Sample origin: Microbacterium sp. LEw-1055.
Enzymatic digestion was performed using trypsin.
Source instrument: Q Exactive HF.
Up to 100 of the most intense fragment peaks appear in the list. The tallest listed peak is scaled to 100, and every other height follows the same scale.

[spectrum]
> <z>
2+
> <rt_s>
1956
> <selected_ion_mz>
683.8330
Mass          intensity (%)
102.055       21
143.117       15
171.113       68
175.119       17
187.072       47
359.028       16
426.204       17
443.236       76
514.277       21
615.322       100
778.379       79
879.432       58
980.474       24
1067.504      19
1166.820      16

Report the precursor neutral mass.
Neutral mass = 2 × (m/z − 1.00728) = 1365.651 Da.

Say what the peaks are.
imm(E) 102.055, a2 143.117, b2 171.113, y1 175.119, internal GE 187.072, y4-NH3 426.204, y4 443.236, y5 514.277, y6 615.322, y7 778.379, y8 879.432, y9 980.474, y10 1067.504

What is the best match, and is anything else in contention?
IGESTTYTAPNGR (confident, 99%)

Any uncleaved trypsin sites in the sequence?
No.